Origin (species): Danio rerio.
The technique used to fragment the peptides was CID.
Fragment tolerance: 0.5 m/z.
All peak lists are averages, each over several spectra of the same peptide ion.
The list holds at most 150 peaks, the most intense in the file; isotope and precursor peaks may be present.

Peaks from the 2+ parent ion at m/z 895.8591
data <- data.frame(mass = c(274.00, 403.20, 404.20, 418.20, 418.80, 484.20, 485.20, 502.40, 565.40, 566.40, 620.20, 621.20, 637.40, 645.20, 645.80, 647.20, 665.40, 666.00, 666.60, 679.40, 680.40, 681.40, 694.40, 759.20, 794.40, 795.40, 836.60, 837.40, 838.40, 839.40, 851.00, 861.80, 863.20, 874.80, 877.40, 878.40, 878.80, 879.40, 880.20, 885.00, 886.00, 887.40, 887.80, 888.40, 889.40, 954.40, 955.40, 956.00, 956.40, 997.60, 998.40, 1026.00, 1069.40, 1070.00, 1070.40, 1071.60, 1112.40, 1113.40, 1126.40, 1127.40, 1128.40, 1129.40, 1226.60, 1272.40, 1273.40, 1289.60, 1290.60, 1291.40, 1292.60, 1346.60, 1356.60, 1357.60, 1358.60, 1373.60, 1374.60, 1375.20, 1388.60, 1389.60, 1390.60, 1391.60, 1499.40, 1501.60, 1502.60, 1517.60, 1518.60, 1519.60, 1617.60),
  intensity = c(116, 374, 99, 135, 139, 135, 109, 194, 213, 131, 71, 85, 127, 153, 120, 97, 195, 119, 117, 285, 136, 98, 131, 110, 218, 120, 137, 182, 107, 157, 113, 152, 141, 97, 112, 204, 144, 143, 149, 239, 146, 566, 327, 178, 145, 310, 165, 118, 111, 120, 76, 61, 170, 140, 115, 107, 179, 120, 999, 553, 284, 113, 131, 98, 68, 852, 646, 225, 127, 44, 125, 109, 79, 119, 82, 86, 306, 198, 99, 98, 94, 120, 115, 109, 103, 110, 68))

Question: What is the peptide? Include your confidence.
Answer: C(cam)LEVYGDC(cam)DNFQDR
Confidence in the match: high, 99%

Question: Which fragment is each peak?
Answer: 1126.40 y9, 1289.60 y10, 1290.60 y10 isotope, 1127.40 y9 isotope, 403.20 b3, 887.80 p-NH3++, 954.40 y7, 1388.60 y11, 679.40 y5, 794.40 y6, 565.40 y4, 1389.60 y11 isotope, 665.40 b5, 502.40 b4, 837.40 b7, 1112.40 b9, 1069.40 y8, 955.40 y7 isotope, 680.40 y5 isotope, 418.20 y3, 484.20 b4-H2O, 1226.60 b10, 694.40 a6, 637.40 a5, 1356.60 b11-NH3, 997.60 b8, 1501.60 b12, 795.40 y6 isotope, 1113.40 b9 isotope, 1373.60 b11, 274.00 b2, 1502.60 b12 isotope, 1517.60 y12, 1357.60 b11-NH3 isotope, 838.40 b7 isotope, 1518.60 y12 isotope, 404.20 b3 isotope, 647.20 b5-H2O, 1374.60 b11 isotope, 998.40 b8 isotope

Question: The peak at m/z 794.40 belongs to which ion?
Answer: The ion observed at m/z 794.40 is y6. It represents the last 6 residues (DNFQDR), charge 1+.

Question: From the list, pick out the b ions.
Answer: b2, b3, b4, b5, b7, b8, b9, b10, b11 and b12.

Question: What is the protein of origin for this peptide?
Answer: Gamma-crystallin N-B (crygnb, Q6DGY7), residues 20 to 33.

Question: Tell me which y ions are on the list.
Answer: y3, y4, y5, y6, y7, y8, y9, y10, y11 and y12.